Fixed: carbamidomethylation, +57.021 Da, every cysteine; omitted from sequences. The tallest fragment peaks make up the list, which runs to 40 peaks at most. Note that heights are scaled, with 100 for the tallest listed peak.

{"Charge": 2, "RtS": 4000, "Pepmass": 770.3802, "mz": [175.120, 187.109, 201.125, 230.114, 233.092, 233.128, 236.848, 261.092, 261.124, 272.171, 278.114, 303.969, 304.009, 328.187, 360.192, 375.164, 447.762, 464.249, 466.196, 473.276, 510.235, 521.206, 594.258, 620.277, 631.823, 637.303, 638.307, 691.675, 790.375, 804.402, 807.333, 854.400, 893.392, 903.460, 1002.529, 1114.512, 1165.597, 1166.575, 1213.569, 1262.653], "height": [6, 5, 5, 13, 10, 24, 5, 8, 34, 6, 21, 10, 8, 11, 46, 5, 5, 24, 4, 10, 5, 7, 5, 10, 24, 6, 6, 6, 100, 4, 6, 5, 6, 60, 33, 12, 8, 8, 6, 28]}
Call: YNPYVLPVQ[Deamidated]CTGK
Confidence in the match: 0.50
Alternative assignments: none found
Annotated peaks:
* 790.38 = y7+
* 903.46 = y8+
* 360.19 = internal-PYV
* 261.12 = internal-PY
* 1002.53 = y9+
* 1262.65 = y11+
* 631.82 = y11++
* 233.13 = internal-PY-CO
* 278.11 = b2+
* 620.28 = b5-NH3+
* 473.28 = internal-PYVL
* 1165.60 = y10+
* 261.09 = b2-NH3+
* 521.21 = b4-NH3+
* 637.30 = b5+
* 594.26 = y5+
* 375.16 = b3+
* 187.11 = y2-NH3+

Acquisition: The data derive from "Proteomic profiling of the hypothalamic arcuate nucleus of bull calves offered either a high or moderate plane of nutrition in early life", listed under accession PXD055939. The sample material stems from Bos taurus. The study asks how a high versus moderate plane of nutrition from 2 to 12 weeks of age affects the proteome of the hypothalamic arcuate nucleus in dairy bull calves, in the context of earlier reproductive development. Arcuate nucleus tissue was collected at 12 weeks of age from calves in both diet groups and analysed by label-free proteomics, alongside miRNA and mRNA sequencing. The sample: material: hypothalamic arcuate nucleus. Enzyme: trypsin. Run on Q Exactive HF, fragmented with HCD.